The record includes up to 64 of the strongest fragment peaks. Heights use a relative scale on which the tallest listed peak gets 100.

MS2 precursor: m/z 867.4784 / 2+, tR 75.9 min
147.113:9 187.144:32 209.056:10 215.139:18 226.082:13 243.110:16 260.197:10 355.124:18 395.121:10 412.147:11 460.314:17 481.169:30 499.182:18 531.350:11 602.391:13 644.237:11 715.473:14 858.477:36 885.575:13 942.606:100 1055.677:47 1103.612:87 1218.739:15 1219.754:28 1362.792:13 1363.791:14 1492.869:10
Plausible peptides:
#1 QNEGSYLGGLLAASLLK - very high, 99%
Chemical formula: C77H128N20O25 | Calculated mass: 1732.9359 Da | Bond coverage: 12 of 16 | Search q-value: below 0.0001 | Precursor neutral mass: 1732.942 Da | Residues the ladder does not order: Q1-N2, G4-S5, G9-L10, S14-L15
Fragment assignments: y1 147.113 | b2-NH3 226.082 | b2 243.110 | y2 260.197 | b3-NH3 355.124 | b4-NH3 412.147 | y4 460.314 | b5-NH3 499.182 | y5 531.350 | y6 602.391 | y7 715.473 | parent-H2O(2+) 858.477 | y9 885.575 | y10 942.606 | y11 1055.677 | y12 1218.739 | y14 1362.792 | y14 iso1 1363.791

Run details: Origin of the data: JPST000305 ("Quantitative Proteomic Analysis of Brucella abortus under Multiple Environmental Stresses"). The sample comes from Brucella abortus. Conditions of this sample: strain: 104-M; material: cells. enzyme=trypsin. MS used: Q Exactive.